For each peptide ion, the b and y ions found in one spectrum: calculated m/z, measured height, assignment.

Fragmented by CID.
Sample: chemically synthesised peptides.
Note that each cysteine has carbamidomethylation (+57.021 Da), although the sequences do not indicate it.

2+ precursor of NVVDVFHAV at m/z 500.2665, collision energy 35
1. peak 189.123 I=1 [y2]
2. peak 214.119 I=31 [b2]
3. peak 237.129 I=1 [y4++]
4. peak 313.187 I=18 [b3]
5. peak 326.182 I=5 [y3]
6. peak 344.177 I=1 [y6++]
7. peak 393.711 I=2 [y7++]
8. peak 406.208 I=1 [b7++]
9. peak 428.214 I=9 [b4]
10. peak 441.727 I=14 [b8++]
11. peak 443.245 I=2 [y8++]
12. peak 473.251 I=12 [y4]
13. peak 527.282 I=6 [b5]
14. peak 572.319 I=4 [y5]
15. peak 674.351 I=3 [b6]
16. peak 687.346 I=27 [y6]
17. peak 786.414 I=100 [y7]
18. peak 811.410 I=2 [b7]
19. peak 882.447 I=4 [b8]
20. peak 885.483 I=1 [y8]

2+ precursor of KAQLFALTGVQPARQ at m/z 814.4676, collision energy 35
1. peak 303.178 I=3 [y2]
2. peak 328.198 I=3 [b3]
3. peak 374.215 I=2 [y3]
4. peak 378.212 I=1 [y7++]
5. peak 437.263 I=1 [b8++]
6. peak 441.282 I=10 [b4]
7. peak 471.267 I=73 [y4]
8. peak 485.277 I=1 [y9++]
9. peak 515.308 I=1 [b10++]
10. peak 579.338 I=1 [b11++]
11. peak 588.350 I=18 [b5]
12. peak 594.330 I=1 [y11++]
13. peak 599.326 I=42 [y5]
14. peak 659.388 I=21 [b6]
15. peak 663.382 I=1 [b13++]
16. peak 698.394 I=17 [y6]
17. peak 714.902 I=2 [y13++]
18. peak 741.433 I=55 [b14++]
19. peak 750.420 I=14 [y14++]
20. peak 755.416 I=92 [y7]
21. peak 772.472 I=43 [b7]
22. peak 856.464 I=100 [y8]
23. peak 873.519 I=35 [b8]
24. peak 930.541 I=10 [b9]
25. peak 969.548 I=66 [y9]
26. peak 1029.609 I=38 [b10]
27. peak 1040.585 I=83 [y10]
28. peak 1157.668 I=61 [b11]
29. peak 1187.653 I=69 [y11]
30. peak 1254.720 I=1 [b12]
31. peak 1300.737 I=21 [y12]
32. peak 1325.758 I=5 [b13]
33. peak 1428.796 I=7 [y13]
34. peak 1481.859 I=3 [b14]
35. peak 1499.833 I=9 [y14]

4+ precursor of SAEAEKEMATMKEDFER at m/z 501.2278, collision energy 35
1. peak 152.584 I=1 [y2++]
2. peak 159.076 I=3 [b2]
3. peak 175.119 I=1 [y1]
4. peak 226.119 I=1 [y3++]
5. peak 275.136 I=1 [y6+++]
6. peak 288.119 I=2 [b3]
7. peak 304.162 I=1 [y2]
8. peak 308.650 I=1 [b6++]
9. peak 348.153 I=1 [y5++]
10. peak 352.499 I=1 [y8+++]
11. peak 359.156 I=1 [b4]
12. peak 373.172 I=2 [b7++]
13. peak 376.178 I=1 [y9+++]
14. peak 412.201 I=2 [y6++]
15. peak 419.858 I=1 [y10+++]
16. peak 436.537 I=1 [b12+++]
17. peak 438.692 I=1 [b8++]
18. peak 451.230 I=2 [y3]
19. peak 462.872 I=1 [y11+++]
20. peak 474.211 I=1 [b9++]
21. peak 477.721 I=3 [y7++]
22. peak 479.551 I=2 [b13+++]
23. peak 488.199 I=2 [b5]
24. peak 505.571 I=1 [y12+++]
25. peak 524.734 I=1 [b10++]
26. peak 528.245 I=8 [y8++]
27. peak 548.585 I=5 [y13+++]
28. peak 563.763 I=6 [y9++]
29. peak 566.257 I=4 [y4]
30. peak 572.264 I=29 [y14+++]
31. peak 590.255 I=1 [b11++]
32. peak 609.931 I=33 [b16+++]
33. peak 615.278 I=100 [y15+++]
34. peak 629.284 I=4 [y10++]
35. peak 638.957 I=3 [y16+++]
36. peak 654.302 I=1 [b12++]
37. peak 693.805 I=1 [y11++]
38. peak 695.299 I=1 [y5]
39. peak 745.336 I=2 [b7]
40. peak 757.853 I=1 [y12++]
41. peak 776.337 I=1 [b14++]
42. peak 822.374 I=1 [y13++]
43. peak 823.394 I=1 [y6]
44. peak 857.892 I=1 [y14++]
45. peak 876.377 I=1 [b8]
46. peak 914.392 I=1 [b16++]
47. peak 922.414 I=1 [y15++]
48. peak 947.414 I=1 [b9]
49. peak 954.435 I=1 [y7]
50. peak 957.932 I=1 [y16++]
51. peak 1048.462 I=1 [b10]
52. peak 1055.483 I=1 [y8]
53. peak 1179.502 I=1 [b11]